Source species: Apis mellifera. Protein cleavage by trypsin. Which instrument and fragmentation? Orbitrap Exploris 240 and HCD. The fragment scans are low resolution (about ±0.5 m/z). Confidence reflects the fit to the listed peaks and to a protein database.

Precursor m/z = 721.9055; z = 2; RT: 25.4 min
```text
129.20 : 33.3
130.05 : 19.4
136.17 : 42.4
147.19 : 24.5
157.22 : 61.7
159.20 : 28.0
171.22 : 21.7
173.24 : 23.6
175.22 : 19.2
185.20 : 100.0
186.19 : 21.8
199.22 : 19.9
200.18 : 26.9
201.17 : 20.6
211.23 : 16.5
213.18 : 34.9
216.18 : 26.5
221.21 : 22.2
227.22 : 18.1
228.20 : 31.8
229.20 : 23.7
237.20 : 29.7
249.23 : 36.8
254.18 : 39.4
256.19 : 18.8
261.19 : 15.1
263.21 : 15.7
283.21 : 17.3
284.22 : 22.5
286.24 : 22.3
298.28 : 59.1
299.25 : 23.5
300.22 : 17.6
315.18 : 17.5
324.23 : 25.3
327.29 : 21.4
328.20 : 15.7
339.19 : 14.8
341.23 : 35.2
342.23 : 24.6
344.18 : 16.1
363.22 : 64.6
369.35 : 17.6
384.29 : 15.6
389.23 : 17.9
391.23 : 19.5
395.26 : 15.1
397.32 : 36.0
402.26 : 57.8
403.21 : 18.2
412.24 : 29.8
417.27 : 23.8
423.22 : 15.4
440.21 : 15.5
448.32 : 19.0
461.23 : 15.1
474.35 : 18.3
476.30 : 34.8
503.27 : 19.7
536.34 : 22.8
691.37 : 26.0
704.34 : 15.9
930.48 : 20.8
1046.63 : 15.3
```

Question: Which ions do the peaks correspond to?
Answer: 147.19 y(1) +K, 402.26 y(4) +PSA, 503.27 y(5) +T, 691.37 y(7) +GM, 474.35 y(9)++ +QQ, 1046.63 y(10) +V, 185.20 b(2) +AI, 298.28 b(3) +I, 397.32 b(4) +V, 129.20 y(1)-H2O, 200.18 y(2)-H2O, 384.29 y(4)-H2O, 930.48 y(9)-NH3, 157.22 a(2), 369.35 a(4), 403.21 y(4) M+1

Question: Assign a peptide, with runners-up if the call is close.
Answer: AIIVVQQGMTPSAK, probability 99%

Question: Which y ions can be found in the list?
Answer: y1, y4, y5, y7, y9 and y10.